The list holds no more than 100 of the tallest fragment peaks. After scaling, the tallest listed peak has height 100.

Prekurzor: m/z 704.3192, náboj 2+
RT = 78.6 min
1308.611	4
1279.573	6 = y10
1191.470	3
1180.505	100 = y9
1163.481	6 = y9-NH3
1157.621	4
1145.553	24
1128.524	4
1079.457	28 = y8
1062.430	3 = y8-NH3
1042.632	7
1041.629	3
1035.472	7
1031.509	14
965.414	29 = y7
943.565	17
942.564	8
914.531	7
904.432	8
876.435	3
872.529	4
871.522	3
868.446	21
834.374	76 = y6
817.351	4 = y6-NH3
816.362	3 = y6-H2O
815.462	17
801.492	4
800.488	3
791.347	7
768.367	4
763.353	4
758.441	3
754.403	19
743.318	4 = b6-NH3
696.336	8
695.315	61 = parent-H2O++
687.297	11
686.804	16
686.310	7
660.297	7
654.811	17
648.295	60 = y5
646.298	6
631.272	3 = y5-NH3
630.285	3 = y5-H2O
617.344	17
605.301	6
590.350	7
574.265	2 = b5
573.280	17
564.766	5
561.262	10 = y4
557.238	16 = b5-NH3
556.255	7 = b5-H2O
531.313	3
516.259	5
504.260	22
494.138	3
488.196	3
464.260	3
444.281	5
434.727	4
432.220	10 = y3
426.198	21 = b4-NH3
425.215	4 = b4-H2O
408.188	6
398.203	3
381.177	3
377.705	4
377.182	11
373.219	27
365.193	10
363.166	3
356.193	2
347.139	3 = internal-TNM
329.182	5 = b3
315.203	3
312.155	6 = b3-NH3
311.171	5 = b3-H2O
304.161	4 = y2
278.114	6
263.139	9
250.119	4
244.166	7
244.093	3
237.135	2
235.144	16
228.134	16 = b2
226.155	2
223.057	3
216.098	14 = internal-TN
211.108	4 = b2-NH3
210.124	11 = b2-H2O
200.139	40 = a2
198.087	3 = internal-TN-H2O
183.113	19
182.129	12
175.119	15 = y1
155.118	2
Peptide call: QVTNMWSEQER (prob. 99%)
Modified residues: none; Monoisotopic mass: 1406.6249 Da; Backbone bonds with an ion: 10 of 10; Taxon: Mus musculus; Measured neutral mass: 1406.624 Da; Order not fixed by the main ion series: none
Probably mixed in: LNHVAAGLVSPSLK [z=2] - 365.193 b3 | 444.281 y4 | 464.260 b4 | 531.313 y5 | 800.488 y8 | 871.522 y9 | 942.564 y10 | 1041.629 y11

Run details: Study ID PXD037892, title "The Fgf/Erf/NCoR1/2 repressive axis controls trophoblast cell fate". The sample derives from Mus musculus. Sample conditions: strain: TSGFP trophoblast stem cell line; material: trophoblast stem cells; genotype: Tbl1x-3xFlag overexpression; treatment: PD0325901; dose: 3 µM; extract: anti-FLAG co-immunoprecipitation of nuclear extract, on-bead digest; method: Orbitrap Fusion Lumos. Digest: trypsin. The spectra were recorded with HCD fragmentation.